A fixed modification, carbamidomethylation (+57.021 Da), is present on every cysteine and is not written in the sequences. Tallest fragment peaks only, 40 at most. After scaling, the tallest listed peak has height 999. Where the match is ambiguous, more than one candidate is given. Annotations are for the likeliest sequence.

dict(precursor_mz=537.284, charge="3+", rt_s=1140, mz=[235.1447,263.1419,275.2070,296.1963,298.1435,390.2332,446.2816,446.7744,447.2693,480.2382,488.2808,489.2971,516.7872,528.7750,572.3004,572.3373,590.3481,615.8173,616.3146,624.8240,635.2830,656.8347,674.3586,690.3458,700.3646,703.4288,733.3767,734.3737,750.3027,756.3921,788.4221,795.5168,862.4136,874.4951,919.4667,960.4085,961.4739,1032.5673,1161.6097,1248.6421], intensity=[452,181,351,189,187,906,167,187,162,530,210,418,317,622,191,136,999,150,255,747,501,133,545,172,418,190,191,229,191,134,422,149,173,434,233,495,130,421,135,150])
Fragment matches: 235.1447: a2; 263.1419: b2; 275.2070: y2; 390.2332: y3; 488.2808: y9²⁺; 489.2971: y4; 516.7872: y10²⁺; 572.3004: y11-H2O²⁺; 572.3373: y5-H2O; 590.3481: y5; 615.8173: y12-H2O²⁺; 616.3146: y12-NH3²⁺; 624.8240: y12²⁺; 674.3586: y13²⁺; 703.4288: y6; 874.4951: y8; 1032.5673: y10; 1161.6097: y11; 1248.6421: y12
Candidate: VYVSEGTGNITVN[Deamidated]KK (99%)
PTMs: deamidation on N13
Formula: C70H116N18O25
Theoretical neutral mass: 1608.8359 Da
Matched intensity: 56%
Neutral mass: 1608.830 Da

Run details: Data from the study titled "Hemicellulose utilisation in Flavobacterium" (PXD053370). This one is from Flavobacterium sp. F52. Sample conditions: strain: DSM2064 (UW101); material: whole cells; medium: minimal A medium with xyloglucan. Protease used: trypsin. Mass spectrometer: Orbitrap Fusion.